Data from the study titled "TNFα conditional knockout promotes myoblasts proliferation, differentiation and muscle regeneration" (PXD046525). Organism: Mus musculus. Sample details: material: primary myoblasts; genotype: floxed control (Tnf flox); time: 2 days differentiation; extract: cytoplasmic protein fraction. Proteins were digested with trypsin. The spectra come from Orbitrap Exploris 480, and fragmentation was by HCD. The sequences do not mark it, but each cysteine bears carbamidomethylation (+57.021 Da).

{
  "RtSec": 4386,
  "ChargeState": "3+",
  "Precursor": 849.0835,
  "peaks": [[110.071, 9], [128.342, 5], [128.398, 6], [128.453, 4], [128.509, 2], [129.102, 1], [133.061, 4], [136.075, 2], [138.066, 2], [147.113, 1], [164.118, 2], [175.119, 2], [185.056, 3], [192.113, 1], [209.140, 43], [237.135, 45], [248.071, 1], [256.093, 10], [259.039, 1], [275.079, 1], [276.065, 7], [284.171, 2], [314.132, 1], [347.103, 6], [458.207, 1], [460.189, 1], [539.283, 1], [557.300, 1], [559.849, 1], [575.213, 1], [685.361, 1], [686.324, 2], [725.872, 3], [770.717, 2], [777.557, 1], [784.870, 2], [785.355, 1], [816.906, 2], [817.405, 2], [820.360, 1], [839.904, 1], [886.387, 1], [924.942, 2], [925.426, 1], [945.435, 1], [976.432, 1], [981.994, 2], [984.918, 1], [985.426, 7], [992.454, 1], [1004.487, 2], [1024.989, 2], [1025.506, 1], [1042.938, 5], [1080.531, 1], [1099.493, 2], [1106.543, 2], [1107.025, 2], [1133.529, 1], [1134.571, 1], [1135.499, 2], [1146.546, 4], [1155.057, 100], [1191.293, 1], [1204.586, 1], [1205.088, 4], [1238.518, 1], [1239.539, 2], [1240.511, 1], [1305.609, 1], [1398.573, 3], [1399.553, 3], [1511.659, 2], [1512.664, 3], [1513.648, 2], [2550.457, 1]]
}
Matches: {"HVPYSLSETRLEEALENLCER": "confident, 99%"}
Molecular formula: C108H173N31O38S
Theoretical neutral mass: 2544.2279 Da
Cleavages seen: 10 of 20
Measured neutral mass: 2544.229 Da
Stretches of unproven order: S5-L6, S7-E8, T9-E12, A14-L15, E16-E20
Labelled peaks: {"y1": 175.119, "y6": 820.360, "y8": 1004.487, "y9": 1133.529, "y13++": 816.906, "y15++": 924.942, "y17++": 1024.989, "y18++": 1106.543, "y19++": 1155.057, "y20++": 1204.586, "b2": 237.135, "y19-NH3++": 1146.546, "a2": 209.140, "imm(H)": 110.071, "imm(Y)": 136.075, "y13++ M+1": 817.405}